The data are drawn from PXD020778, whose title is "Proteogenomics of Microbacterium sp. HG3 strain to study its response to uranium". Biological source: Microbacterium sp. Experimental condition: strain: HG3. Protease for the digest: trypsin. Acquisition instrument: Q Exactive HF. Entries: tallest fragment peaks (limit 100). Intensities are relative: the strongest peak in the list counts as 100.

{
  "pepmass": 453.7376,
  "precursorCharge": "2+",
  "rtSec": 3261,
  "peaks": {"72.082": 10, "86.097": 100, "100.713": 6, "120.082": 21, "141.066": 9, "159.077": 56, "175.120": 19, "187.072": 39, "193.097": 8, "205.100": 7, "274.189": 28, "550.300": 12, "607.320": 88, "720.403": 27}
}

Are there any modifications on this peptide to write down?
No reportable modification.

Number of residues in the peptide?
It contains 8 residues.

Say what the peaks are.
175.120 is y1, 274.189 is y2, 550.300 is y4, 607.320 is y5, 720.403 is y6, 187.072 is b2, 159.077 is a2, 205.100 is internal GF, 72.082 is immonium V, 86.097 is immonium L/I, 120.082 is immonium F

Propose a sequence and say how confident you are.
DALGFEVR
P(correct): 99%

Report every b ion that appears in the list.
b2.

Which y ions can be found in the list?
y1, y2, y4, y5 and y6.